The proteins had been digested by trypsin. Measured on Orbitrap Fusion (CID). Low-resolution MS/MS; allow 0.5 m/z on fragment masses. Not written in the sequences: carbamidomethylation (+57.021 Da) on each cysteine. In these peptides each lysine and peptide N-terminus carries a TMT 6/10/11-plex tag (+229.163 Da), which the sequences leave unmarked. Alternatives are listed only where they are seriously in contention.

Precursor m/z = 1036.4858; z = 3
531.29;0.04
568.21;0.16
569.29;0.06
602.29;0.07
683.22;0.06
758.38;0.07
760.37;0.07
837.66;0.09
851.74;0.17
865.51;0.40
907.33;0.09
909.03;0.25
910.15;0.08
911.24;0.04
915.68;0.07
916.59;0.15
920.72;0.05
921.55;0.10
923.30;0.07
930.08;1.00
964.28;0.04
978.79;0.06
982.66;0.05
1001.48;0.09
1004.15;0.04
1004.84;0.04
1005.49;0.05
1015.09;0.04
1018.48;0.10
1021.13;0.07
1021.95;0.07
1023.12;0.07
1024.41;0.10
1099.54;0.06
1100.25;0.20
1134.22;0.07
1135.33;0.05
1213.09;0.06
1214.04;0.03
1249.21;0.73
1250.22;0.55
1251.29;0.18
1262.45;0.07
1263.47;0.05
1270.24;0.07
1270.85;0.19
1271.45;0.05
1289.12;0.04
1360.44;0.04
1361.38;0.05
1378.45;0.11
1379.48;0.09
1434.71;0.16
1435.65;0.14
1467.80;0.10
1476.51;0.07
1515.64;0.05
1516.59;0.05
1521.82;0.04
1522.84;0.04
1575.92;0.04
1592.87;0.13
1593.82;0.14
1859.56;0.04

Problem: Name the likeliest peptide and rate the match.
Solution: STLAGTFGGLQGDSAHEPENPEDTYER (99%)

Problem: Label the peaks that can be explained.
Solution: y4 568.21; y5 683.22; y7 909.03; y10 1249.21; y11 1378.45; y12 1515.64; y12++ 758.38; y14++ 837.66; y16++ 923.30; y24++ 1289.12; b3 531.29; b4 602.29; b6 760.37; b7 907.33; b8 964.28; b11 1262.45; b13 1434.71; b14 1521.82; b15 1592.87; b16++ 865.51; b17++ 930.08; b20++ 1100.25; b22++ 1213.09; b23++ 1270.85; y11-H2O 1360.44; y11-NH3 1361.38; y4 13C 569.29; y7 13C 910.15; y10 13C 1250.22; b11 13C 1263.47; y11 13C 1379.48; b13 13C 1435.65; y12 13C 1516.59; b14 13C 1522.84; b15 13C 1593.82

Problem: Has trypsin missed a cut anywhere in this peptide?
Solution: No missed sites.

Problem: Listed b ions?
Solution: b3, b4, b6, b7, b8, b11, b13, b14, b15, b16, b17, b20, b22 and b23.

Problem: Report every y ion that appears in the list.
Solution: y4, y5, y7, y10, y11, y12, y14, y16 and y24.

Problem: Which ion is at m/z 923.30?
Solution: Ion: y16++. m/z: 923.30. Corresponds to the last 16 residues (GDSAHEPENPEDTYER), charge 2+.